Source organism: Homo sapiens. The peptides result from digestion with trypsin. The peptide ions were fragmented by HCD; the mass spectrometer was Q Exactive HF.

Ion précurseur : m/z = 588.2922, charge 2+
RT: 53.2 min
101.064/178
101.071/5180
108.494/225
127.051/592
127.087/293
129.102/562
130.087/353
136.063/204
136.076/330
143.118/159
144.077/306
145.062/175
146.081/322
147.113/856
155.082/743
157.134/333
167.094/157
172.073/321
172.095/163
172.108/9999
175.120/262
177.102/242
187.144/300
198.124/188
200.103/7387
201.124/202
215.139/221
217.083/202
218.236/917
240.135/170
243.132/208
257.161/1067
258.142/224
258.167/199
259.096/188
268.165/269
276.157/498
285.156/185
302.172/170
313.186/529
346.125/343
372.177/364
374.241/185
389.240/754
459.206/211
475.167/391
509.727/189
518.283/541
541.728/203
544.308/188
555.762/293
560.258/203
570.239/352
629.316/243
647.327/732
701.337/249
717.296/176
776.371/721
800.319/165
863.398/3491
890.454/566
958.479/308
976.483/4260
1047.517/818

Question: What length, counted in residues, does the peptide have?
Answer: A total of 10 residues.

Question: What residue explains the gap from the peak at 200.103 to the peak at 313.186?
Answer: The gap equals 113.083 and corresponds to leucine or isoleucine (L/I), which has a residue mass of 113.084.

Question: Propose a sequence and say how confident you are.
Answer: [+57.0215]-AALSEEELEK (prob. 85%)

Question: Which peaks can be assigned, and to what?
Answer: [(172.11, "a2"), (200.10, "b2"), (101.07, "a1"), (976.48, "y8"), (863.40, "y7"), (147.11, "y1"), (1047.52, "y9"), (389.24, "y3"), (647.33, "y5"), (776.37, "y6"), (129.10, "y1-H2O"), (518.28, "y4"), (313.19, "b3"), (276.16, "y2"), (475.17, "int. SEEE"), (372.18, "int. EEL"), (130.09, "y1-NH3"), (346.13, "int. SEE"), (958.48, "y8-H2O"), (629.32, "y5-H2O"), (258.14, "y2-H2O"), (215.14, "int. EL-CO"), (459.21, "int. LSEE"), (243.13, "int. EL"), (217.08, "int. SE"), (201.12, "int. LS")]

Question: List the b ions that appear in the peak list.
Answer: b2 and b3.

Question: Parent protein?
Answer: Eukaryotic translation initiation factor 4 gamma 1 (EIF4G1, Q04637), residues 1235 to 1244.